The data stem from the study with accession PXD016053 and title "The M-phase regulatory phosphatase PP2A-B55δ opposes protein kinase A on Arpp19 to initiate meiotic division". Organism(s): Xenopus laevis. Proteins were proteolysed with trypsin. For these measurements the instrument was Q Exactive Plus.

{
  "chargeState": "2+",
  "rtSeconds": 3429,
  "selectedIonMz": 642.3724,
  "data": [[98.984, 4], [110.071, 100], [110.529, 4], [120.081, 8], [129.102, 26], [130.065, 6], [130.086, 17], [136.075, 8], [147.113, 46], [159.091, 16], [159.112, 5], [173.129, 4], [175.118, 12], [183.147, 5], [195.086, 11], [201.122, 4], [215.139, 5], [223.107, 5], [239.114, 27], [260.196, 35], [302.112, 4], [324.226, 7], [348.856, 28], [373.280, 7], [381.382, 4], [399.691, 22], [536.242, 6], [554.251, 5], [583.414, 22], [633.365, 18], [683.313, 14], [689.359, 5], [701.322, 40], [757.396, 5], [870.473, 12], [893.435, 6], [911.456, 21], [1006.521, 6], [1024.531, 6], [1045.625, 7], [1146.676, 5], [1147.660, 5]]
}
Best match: HTDSLFPILLK
Posterior probability: 0.99
Close rivals: none
Modified residues: none | Formula: C61H98N14O16 | Error: +1.3 ppm | Matched intensity: 76% | Precursor neutral mass: 1282.730 Da
Interpreted peaks: 147.113: y1 +K; 260.196: y2 +L; 373.280: y3 +L; 583.414: y5 +PI; 1045.625: y9; 1146.676: y10 +T; 239.114: b2 +HT; 554.251: b5 +DSL; 701.322: b6 +F; 399.691: b7++ +P; 911.456: b8 +I; 1024.531: b9 +L; 129.102: y1-H2O; 130.086: y1-NH3; 536.242: b5-H2O; 683.313: b6-H2O; 893.435: b8-H2O; 1006.521: b9-H2O; 633.365: precursor-H2O++; 173.129: internal SL-CO; 201.122: internal SL; 324.226: internal PIL; 110.071: immonium H; 120.081: immonium F